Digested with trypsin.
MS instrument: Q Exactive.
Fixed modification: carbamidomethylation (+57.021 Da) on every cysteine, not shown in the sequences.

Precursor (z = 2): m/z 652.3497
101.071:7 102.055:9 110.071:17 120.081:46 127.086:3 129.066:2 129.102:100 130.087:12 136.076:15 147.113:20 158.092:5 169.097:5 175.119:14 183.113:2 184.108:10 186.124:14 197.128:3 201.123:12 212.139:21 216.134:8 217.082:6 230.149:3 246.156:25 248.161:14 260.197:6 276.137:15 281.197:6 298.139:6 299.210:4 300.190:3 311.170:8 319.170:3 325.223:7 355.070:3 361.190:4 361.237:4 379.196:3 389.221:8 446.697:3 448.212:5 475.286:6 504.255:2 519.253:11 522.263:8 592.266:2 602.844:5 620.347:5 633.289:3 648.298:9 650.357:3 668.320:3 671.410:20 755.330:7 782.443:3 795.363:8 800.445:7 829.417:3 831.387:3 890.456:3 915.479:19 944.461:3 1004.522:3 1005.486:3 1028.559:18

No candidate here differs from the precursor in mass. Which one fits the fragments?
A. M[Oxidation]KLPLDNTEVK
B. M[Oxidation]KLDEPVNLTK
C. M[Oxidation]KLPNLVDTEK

Final answer: B, M[Oxidation]KLDEPVNLTK. The matched b and y ions number 5 for A, 12 for B and 5 for C.

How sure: very strong
Peak annotations: 102.055 imm(E), 129.102 y1-H2O, 130.087 y1-NH3, 147.113 y1, 212.139 b2-CH4SO, 230.149 y2-H2O, 248.161 y2, 276.137 b2, 311.170 internal PVN, 325.223 b3-CH4SO, 389.221 b3, 475.286 y4, 504.255 b4, 620.347 prec-CH4SO++, 633.289 b5, 671.410 y6, 782.443 y7-H2O, 800.445 y7, 829.417 b7, 915.479 y8, 1028.559 y9
Probable second peptide in the scan: GKLNSTDDIVIK, 2+, precursor 651.87. Ions: 186.124 b2, 260.197 y2, 299.210 b3, 831.387 b8, 944.461 b9, 1004.522 y9